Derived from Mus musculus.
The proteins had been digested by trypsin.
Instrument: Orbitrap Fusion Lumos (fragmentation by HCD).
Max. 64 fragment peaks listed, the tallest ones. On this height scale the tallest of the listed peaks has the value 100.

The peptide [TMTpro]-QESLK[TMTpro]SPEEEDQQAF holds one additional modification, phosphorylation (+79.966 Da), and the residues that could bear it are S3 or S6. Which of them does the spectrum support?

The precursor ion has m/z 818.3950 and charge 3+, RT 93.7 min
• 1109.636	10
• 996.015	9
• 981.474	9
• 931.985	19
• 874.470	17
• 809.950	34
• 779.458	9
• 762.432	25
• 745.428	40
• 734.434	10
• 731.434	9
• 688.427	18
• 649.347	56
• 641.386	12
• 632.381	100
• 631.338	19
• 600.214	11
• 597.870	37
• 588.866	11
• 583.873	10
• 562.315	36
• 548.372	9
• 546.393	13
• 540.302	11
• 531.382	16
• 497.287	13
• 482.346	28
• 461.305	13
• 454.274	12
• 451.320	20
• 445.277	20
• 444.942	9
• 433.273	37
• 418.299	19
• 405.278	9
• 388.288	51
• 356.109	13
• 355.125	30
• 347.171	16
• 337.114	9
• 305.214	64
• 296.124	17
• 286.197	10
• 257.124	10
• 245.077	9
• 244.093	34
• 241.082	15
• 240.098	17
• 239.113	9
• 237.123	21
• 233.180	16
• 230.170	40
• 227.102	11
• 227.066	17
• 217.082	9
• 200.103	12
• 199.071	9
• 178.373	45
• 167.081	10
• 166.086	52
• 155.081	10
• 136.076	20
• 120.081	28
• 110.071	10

Modification at S6 explains b5++ at 597.870, b3 at 649.347 and b4 at 762.432; modification at S3 does not. The peptide is [TMTpro]-QESLK[TMTpro]S[Phospho]PEEEDQQAF, with the modification on S6.

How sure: 0.99
Ions assigned: {"166.086": "y1", "237.123": "y2", "433.273": "b1", "562.315": "b2", "649.347": "b3", "762.432": "b4", "597.870": "b5++", "347.171": "y3-H2O", "631.338": "b3-H2O", "588.866": "b5-H2O++", "632.381": "b6-H3PO4++", "745.428": "b8-H3PO4++", "809.950": "b9-H3PO4++", "874.470": "b10-H3PO4++", "931.985": "b11-H3PO4++", "996.015": "b12-H3PO4++", "405.278": "a1", "734.434": "a4", "199.071": "int(ES-H2O)", "200.103": "int(QA)", "217.082": "int(ES)", "227.066": "int(ED-H2O)", "227.102": "int(PE)", "244.093": "int(DQ)", "245.077": "int(ED)", "257.124": "int(QQ)", "546.393": "int(LK[TMTpro])", "600.214": "int(PEEED)", "120.081": "Imm-F", "305.214": "whole tag"}